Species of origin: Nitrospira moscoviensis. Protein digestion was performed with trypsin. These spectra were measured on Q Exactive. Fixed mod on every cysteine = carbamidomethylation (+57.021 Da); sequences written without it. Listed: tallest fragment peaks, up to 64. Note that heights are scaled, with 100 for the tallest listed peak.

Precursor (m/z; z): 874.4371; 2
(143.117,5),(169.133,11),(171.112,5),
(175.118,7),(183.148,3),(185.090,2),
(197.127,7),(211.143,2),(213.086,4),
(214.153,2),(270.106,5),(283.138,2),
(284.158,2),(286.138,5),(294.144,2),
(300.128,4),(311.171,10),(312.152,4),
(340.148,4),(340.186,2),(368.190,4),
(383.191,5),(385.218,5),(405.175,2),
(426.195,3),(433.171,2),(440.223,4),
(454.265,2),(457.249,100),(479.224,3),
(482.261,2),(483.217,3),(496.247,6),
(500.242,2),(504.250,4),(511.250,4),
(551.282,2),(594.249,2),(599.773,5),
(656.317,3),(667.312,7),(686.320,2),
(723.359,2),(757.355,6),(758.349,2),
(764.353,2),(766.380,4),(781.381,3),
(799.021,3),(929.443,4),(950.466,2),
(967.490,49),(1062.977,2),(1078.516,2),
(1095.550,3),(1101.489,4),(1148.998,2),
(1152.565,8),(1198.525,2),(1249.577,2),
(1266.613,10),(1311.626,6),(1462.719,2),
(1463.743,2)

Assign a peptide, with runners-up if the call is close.
AVDPVNGQPLANDPGQR, 0.99

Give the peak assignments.
143.12,a2
169.13,int PV-CO
171.11,b2
175.12,y1
183.15,int PL-CO
185.09,int DP-CO
197.13,int PV
211.14,int PL
213.09,int DP
270.11,int DPG
283.14,int GQP
286.14,b3
300.13,int NGQ
311.17,int PVN
312.15,int VDP
368.19,int PVNG
383.19,b4
426.20,int DPVN
440.22,y4-NH3
454.27,a5
457.25,y4
482.26,b5
496.25,int PVNGQ
511.25,int PLAND
686.32,y6
723.36,y14-NH3++
757.36,y7
764.35,b8-NH3
781.38,b8
950.47,y9-NH3
967.49,y9
1078.52,y10-NH3
1095.55,y10
1152.57,y11
1249.58,y12-NH3
1266.61,y12
1462.72,y14

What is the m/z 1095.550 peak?
m/z 1095.550 is assigned as y10, that is, the last 10 residues (QPLANDPGQR), charge 1+.

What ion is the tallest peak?
At m/z 457.249 the ion is y4, which denotes the last 4 residues (PGQR), charge 1+.

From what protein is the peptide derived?
Uncharacterized protein (NITMOv2_3924, A0A0K2GHH2), residues 39 to 55.